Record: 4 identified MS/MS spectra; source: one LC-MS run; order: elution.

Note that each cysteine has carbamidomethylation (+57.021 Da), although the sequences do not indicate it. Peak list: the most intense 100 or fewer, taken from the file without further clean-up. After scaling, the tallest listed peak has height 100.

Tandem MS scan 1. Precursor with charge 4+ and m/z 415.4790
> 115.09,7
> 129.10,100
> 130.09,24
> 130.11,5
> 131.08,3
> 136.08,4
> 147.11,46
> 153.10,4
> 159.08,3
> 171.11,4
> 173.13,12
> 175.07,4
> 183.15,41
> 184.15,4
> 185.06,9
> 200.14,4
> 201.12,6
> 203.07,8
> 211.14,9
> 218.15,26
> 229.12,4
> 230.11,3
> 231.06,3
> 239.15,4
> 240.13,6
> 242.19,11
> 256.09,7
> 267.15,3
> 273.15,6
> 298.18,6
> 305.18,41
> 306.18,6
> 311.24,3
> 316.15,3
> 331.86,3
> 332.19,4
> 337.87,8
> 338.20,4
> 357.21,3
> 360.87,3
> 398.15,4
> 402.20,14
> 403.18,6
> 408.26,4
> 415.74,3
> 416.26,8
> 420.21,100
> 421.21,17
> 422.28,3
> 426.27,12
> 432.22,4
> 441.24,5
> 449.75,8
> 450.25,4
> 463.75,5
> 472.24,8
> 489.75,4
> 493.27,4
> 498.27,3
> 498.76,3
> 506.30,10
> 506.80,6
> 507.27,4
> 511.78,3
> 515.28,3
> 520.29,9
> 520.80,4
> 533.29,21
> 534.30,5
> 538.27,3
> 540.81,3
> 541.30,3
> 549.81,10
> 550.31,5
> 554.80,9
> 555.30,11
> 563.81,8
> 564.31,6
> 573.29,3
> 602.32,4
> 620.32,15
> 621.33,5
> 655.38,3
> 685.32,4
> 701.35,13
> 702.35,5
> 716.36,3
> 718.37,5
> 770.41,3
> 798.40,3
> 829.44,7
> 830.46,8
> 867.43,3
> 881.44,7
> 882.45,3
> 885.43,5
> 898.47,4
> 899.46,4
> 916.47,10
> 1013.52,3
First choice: VEVIFLQPLSEQEK
Confidence in the match: 99%
Molecular formula: C76H123N17O24 | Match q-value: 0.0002 | Protein match: DUF4143 domain-containing protein (GPY51_12635, A0A6L9JNK0) | Residues the ladder does not order: V1-E2, V3-I4, F5-L6, P8-L9, E11-E13
Matched peaks:
147.11 → y1+
533.29 → y4+
620.32 → y5+
830.46 → y7+
229.12 → b2+
441.24 → b4+
701.35 → b6+
829.44 → b7+
520.29 → b9++
563.81 → b10++
129.10 → y1-H2O+
515.28 → y4-H2O+
602.32 → y5-H2O+
211.14 → b2-H2O+
554.80 → b10-H2O++
201.12 → a2+
534.30 → y4+ isotope
621.33 → y5+ isotope
702.35 → b6+ isotope

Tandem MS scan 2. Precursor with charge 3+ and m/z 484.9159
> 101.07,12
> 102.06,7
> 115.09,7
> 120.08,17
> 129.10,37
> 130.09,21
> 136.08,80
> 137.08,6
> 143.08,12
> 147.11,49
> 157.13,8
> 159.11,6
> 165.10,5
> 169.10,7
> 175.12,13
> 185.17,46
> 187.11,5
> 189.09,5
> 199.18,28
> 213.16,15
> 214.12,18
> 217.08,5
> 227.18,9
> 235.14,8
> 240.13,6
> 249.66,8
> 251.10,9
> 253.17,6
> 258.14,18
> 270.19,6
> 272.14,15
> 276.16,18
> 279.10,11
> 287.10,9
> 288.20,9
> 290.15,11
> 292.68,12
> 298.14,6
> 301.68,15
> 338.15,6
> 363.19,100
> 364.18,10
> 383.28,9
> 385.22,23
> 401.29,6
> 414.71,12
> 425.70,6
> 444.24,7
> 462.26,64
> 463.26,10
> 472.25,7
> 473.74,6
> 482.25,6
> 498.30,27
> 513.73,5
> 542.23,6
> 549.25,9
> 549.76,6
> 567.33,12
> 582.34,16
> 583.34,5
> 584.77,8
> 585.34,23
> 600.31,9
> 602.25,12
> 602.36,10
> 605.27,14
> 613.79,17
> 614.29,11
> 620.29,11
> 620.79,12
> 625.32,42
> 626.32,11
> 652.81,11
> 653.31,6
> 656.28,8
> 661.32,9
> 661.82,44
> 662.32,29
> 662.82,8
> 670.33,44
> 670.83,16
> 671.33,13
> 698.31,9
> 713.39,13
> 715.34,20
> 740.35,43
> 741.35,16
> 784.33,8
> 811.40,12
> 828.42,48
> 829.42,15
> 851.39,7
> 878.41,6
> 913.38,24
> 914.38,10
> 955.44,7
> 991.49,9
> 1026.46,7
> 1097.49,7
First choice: IVAAAIEQNHDDR with an M+1 precursor
Confidence in the match: 90%
Molecular formula: C60H98N20O22 | Residues the ladder does not order: I1-V2, H10-D11
Matched peaks:
175.12 → y1+
290.15 → y2+
542.23 → y4+
656.28 → y5+
784.33 → y6+
913.38 → y7+
1026.46 → y8+
513.73 → y8++
1097.49 → y9+
549.25 → y9++
584.77 → y10++
620.29 → y11++
213.16 → b2+
270.19 → b6++
157.13 → y1-H2O+
185.17 → a2+
914.38 → y7+ isotope

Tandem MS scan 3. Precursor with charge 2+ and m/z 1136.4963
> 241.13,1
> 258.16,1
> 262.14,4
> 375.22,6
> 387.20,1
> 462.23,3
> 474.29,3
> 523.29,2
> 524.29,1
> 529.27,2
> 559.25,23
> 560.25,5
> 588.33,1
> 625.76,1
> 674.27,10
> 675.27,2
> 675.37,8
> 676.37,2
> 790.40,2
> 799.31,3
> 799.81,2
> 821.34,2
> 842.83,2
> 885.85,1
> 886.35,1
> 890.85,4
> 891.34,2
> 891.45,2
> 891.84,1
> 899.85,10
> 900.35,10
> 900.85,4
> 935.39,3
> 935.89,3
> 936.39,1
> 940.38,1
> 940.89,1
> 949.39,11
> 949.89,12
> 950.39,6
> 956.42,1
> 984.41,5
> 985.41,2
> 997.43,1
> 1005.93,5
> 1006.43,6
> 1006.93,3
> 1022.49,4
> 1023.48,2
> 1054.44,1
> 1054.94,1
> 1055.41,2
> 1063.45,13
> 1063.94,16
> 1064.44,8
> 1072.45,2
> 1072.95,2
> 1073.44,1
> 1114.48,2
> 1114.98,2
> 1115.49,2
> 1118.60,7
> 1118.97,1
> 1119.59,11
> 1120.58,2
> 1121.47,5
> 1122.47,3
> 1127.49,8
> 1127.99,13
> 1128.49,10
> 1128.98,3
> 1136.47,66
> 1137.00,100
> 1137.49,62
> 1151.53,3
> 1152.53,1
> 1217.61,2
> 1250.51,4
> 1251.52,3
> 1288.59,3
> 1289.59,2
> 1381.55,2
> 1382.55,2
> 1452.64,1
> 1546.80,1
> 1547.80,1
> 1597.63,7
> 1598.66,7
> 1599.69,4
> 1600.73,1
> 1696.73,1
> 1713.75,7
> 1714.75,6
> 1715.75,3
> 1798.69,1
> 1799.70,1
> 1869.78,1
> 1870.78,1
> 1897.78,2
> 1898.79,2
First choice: TREGNDFYHEMTDSNVLDK with an M+1 precursor
Confidence in the match: 90%
Molecular formula: C95H143N27O36S | Residues the ladder does not order: T1-R2, G4-N5, F7-Y8, D13-S14
Matched peaks:
262.14 → y2+
375.22 → y3+
474.29 → y4+
588.33 → y5+
790.40 → y7+
891.45 → y8+
1022.49 → y9+
1151.53 → y10+
1288.59 → y11+
1598.66 → y13+
799.81 → y13++
1713.75 → y14+
258.16 → b2+
387.20 → b3+
899.85 → b15++
949.39 → b16++
1063.45 → b18++
1696.73 → y14-NH3+
241.13 → b2-NH3+
1023.48 → y9+ isotope
1152.53 → y10+ isotope
1289.59 → y11+ isotope
1599.69 → y13+ isotope
1714.75 → y14+ isotope

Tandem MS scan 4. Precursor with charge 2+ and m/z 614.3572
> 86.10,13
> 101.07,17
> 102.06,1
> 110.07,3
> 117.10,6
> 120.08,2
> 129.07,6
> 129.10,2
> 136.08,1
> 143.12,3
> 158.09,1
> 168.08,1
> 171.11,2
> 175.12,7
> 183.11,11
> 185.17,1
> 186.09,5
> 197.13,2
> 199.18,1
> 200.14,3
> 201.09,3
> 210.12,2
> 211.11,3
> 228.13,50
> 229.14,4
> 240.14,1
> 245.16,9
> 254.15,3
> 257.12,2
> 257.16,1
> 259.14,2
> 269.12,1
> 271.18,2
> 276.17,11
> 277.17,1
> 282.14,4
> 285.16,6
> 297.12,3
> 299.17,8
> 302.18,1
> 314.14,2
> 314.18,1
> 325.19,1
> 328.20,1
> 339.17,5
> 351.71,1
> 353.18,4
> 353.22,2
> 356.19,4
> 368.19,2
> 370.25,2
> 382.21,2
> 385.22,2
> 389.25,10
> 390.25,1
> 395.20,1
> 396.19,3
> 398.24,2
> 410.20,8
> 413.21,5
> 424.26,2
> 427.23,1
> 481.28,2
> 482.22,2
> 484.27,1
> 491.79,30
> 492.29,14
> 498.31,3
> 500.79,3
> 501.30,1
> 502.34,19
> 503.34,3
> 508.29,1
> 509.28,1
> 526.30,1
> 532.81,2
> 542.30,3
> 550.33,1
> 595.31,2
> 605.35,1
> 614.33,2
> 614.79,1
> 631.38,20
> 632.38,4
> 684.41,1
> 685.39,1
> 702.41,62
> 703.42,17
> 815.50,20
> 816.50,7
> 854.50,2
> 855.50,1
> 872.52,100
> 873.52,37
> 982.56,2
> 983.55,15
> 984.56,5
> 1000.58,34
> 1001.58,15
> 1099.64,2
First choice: GAVQGIAELITR
Confidence in the match: 90%
Molecular formula: C53H94N16O17 | Residues the ladder does not order: G1-A2
Matched peaks:
175.12 → y1+
276.17 → y2+
389.25 → y3+
502.34 → y4+
631.38 → y5+
702.41 → y6+
815.50 → y7+
872.52 → y8+
1000.58 → y9+
500.79 → y9++
1099.64 → y10+
129.07 → b2+
228.13 → b3+
356.19 → b4+
413.21 → b5+
983.55 → y9-NH3+
491.79 → y9-H2O++
211.11 → b3-NH3+
339.17 → b4-NH3+
396.19 → b5-NH3+
101.07 → a2+
200.14 → a3+
498.31 → a6+
86.10 → imm(L/I)
390.25 → y3+ isotope
503.34 → y4+ isotope
632.38 → y5+ isotope
703.42 → y6+ isotope
816.50 → y7+ isotope
873.52 → y8+ isotope
984.56 → y9-NH3+ isotope
1001.58 → y9+ isotope

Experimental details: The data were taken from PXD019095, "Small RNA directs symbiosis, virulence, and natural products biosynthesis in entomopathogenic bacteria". In terms of species, the sample is from Photorhabdus laumondii. Cell pellets lysed in deoxycholate buffer, reduced with TCEP, alkylated with chloroacetamide, trypsin digested, desalted on C18 spin columns; nanoLC C18 30 min gradient on Q Exactive Plus, label-free quantification. Protein digestion was performed with trypsin. MS2 resolution: low (0.5 m/z tolerance).